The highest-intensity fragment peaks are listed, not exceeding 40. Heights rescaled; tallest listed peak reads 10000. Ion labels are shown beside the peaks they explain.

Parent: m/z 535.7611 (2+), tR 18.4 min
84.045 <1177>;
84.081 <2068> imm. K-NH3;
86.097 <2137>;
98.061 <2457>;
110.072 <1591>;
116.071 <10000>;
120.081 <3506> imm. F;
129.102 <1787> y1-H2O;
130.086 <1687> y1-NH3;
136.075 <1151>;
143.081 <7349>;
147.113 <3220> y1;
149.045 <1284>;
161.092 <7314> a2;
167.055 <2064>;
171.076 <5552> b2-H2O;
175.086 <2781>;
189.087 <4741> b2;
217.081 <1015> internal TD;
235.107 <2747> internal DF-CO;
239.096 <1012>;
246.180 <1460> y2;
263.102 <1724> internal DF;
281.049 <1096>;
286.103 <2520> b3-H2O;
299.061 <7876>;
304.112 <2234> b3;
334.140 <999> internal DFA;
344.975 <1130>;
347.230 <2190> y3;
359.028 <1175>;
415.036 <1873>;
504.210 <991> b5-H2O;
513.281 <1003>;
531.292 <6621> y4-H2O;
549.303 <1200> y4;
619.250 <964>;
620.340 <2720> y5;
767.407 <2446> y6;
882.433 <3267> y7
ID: STDFAW(+15.99)TVK (prob. 0.90)
Modified residues: oxidation on W6
Explained intensity: 56%
Cleavages seen: 7 of 8
Protein match: Larval serum protein 1 alpha chain (Lsp1alpha, P11995)
Location: 658-666
Protein's organism: Drosophila melanogaster
Residues the ladder does not order: S1-T2

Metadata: Sample from Drosophila melanogaster. Sample details: material: larval hemolymph; genotype: fat body Mgat2-V5-TurboID (Golgi-targeted); treatment: wing disc ablation. Enzymatic digestion was performed using trypsin. For these measurements the instrument was Q Exactive and fragmentation was done by HCD.